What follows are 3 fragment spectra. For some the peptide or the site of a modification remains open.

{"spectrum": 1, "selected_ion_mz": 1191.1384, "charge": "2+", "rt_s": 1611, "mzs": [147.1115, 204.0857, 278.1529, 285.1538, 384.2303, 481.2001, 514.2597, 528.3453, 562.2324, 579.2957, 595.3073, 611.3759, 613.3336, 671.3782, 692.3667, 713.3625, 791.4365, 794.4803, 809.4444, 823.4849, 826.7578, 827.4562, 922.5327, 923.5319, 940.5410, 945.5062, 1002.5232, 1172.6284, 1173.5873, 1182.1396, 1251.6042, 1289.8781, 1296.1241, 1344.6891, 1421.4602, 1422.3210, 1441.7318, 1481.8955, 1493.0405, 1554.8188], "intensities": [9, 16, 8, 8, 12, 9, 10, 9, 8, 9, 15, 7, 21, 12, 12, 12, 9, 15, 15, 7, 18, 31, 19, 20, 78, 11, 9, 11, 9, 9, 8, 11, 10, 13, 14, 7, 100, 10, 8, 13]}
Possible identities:
1) AGGVQTVTLIPGDGIGPEISAAVMK (very likely)
Cleavages seen: 11 of 24
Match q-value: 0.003
Identified fragments:
mz,ion
147.11,y1
278.15,y2
285.15,b4
514.26,b6
613.33,b7
809.44,b9-18
827.46,b9
922.53,b10-18
923.53,b10-17
940.54,b10
945.51,y9
1002.52,y10
1172.63,y12
1182.14,prec-18(2+)
1344.69,y14
1441.73,y15
1554.82,y16

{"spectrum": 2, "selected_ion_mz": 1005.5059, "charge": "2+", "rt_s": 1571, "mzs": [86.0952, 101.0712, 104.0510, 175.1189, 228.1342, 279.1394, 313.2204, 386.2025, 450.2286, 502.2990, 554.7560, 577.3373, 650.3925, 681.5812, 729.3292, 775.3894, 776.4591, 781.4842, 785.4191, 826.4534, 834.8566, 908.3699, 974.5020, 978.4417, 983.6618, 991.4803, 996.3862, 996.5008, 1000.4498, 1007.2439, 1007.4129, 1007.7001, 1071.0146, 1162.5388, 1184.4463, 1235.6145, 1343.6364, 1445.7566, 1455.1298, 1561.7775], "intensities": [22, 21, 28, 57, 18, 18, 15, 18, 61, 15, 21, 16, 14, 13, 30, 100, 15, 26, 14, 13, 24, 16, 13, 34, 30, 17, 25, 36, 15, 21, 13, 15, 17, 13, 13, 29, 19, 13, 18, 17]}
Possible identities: unassigned

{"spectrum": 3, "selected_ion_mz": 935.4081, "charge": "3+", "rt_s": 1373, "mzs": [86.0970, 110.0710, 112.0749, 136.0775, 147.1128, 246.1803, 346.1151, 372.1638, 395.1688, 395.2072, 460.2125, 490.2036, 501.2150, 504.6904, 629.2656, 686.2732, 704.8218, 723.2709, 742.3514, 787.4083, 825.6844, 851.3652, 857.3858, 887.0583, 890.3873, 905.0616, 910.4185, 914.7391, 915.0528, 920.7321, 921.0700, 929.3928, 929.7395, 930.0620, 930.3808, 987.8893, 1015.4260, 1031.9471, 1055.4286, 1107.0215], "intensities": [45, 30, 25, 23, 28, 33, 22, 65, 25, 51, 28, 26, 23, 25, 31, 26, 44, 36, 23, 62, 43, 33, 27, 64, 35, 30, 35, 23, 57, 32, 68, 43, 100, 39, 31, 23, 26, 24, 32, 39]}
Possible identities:
1) AYHEQLSVAEITNAC[Carbamidomethyl]FEPANQM[Oxidation]VK + a calcium ion in place of two protons (+37.947 Da) (site open) (toss-up)
Identified fragments:
mz,ion
86.10,immonium L/I
110.07,immonium H
136.08,immonium Y
147.11,y1
246.18,y2
346.12,internal NAC[Carbamidomethyl]
372.16,b3
395.17,internal HEQ
501.22,b4
629.27,b5
723.27,y12-17(2+)
742.35,b6
857.39,y22(3+)
929.74,prec-17(3+)
930.38,y16-17(2+)
1031.95,y18(2+)

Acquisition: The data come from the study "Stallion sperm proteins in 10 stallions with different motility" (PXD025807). The sample originates from Equus caballus. enzyme=trypsin. Spectra were acquired by CID fragmentation.